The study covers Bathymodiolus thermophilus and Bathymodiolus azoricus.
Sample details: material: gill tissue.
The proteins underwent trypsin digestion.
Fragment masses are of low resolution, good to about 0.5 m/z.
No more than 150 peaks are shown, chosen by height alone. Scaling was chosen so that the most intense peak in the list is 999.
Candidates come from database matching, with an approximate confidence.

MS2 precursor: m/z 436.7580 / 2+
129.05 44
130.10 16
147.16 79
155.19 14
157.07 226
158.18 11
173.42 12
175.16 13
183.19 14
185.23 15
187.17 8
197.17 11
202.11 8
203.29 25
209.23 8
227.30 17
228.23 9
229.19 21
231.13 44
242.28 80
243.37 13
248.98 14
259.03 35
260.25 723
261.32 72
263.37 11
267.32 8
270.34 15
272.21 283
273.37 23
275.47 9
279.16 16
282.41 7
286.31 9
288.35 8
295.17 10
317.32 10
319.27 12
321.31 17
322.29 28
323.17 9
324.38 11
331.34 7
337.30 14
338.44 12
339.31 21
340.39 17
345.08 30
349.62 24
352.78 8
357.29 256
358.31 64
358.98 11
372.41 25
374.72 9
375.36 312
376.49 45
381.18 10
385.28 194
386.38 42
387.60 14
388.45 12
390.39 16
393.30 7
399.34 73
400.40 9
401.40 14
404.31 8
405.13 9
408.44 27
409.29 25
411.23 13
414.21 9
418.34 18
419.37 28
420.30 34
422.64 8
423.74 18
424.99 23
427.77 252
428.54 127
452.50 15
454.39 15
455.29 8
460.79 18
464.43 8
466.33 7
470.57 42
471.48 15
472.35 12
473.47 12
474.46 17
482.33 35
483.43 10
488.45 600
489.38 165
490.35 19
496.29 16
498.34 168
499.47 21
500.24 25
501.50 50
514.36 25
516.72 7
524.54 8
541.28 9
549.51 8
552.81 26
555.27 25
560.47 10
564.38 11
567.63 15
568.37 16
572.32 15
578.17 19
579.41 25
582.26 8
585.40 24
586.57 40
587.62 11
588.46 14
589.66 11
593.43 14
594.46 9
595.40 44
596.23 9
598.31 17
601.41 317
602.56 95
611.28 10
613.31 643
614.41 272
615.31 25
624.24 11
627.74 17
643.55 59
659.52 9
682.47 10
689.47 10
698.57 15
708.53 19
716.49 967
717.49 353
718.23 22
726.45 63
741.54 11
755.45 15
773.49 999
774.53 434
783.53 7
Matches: {"VGDLLDLK": "almost certain"}
Precursor mass error: -0.0 ppm | Intensity explained: 77% | Backbone bonds with an ion: 7 of 7 | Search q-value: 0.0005 | Neutral mass: 871.501 Da | Residues the ladder does not order: none
Fragment assignments: [(147.16, "y1"), (157.07, "b2"), (242.28, "y2-H2O"), (260.25, "y2"), (272.21, "b3"), (357.29, "y3-H2O or a4"), (375.36, "y3"), (376.49, "y3 M+1"), (385.28, "b4"), (386.38, "b4 M+1"), (427.77, "prec-H2O(2+)"), (488.45, "y4"), (489.38, "y4 M+1"), (498.34, "b5"), (499.47, "b5 M+1"), (585.40, "a6"), (595.40, "b6-H2O"), (596.23, "b6-H2O M+1"), (601.41, "y5"), (602.56, "y5 M+1"), (613.31, "b6"), (614.41, "b6 M+1"), (716.49, "y6"), (717.49, "y6 M+1"), (726.45, "b7"), (773.49, "y7"), (774.53, "y7 M+1")]